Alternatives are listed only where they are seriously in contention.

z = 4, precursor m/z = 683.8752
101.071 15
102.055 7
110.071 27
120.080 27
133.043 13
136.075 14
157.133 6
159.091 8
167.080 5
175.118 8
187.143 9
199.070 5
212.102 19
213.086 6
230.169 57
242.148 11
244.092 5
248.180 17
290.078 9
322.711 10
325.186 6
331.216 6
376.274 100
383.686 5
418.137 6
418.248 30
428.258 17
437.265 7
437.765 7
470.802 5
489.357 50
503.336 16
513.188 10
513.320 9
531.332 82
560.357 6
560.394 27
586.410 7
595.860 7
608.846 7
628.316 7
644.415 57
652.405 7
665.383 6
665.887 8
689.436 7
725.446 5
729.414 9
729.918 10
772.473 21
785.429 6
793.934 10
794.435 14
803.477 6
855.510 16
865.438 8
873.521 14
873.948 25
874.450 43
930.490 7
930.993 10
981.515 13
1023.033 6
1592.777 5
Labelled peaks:
y1 +K(tmt)	376.274
y2 +L	489.357
y3 +A	560.394
y4 +E	689.436
y5 +N	803.477
y8 2+ +RQE	608.846
y9 2+ +L	665.383
y10 2+ +Q	729.414
y11 2+ +E	793.934
y12 2+ +C(cam)	873.948
y13 2+ +L	930.490
b1 +(tmt)-T	331.216
b2 +S	418.248
b3 +I	531.332
b4 +L	644.415
b5 +Q	772.473
b6 +T	873.521
y11-NH3 2+	785.429
y12-NH3 2+	865.438
b3-H2O	513.320
b6-H2O	855.510
a3	503.336
internal LQ	242.148
internal EN	244.092
internal C(cam)E	290.078
internal C(cam)EQ	418.137
immonium Q	101.071
immonium E	102.055
immonium C(cam)	133.043
cleaved tag	230.169
y9 2+ 13C	665.887
y10 2+ 13C	729.918
y11 2+ 13C	794.435
y12 2+ 13C	874.450
y13 2+ 13C	930.993
Top hit: (tmt)-TSILQTLC(cam)EQLRQENEALK(tmt), high
Modifications: a TMT 6/10/11-plex tag on the N-terminus, carbamidomethylation on C8 and a TMT 6/10/11-plex tag on K19
Molecular formula: C111[13C]8H204N30[15N]2O38S
Monoisotopic mass: 2731.4944 Da
Explained intensity: 72%
Bond coverage: 16 of 18
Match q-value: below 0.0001
Protein match: TNFAIP3-interacting protein 1 (Tnip1, Q9WUU8)
Residues: 218-236
Organism: Mus musculus
Observed mass: 2731.472 Da
Residues the ladder does not order: R12-E14

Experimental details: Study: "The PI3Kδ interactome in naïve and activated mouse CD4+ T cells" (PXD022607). Organism of origin: Mus musculus. Sample conditions: material: CD4+ T cell blasts; extract: streptavidin affinity purification; mixed: p110δ-AviTag vs control pull-down, unstimulated vs TCR-stimulated. Peptides were generated by digestion with trypsin. Tandem mass spectra were obtained on Q Exactive Plus by means of HCD fragmentation.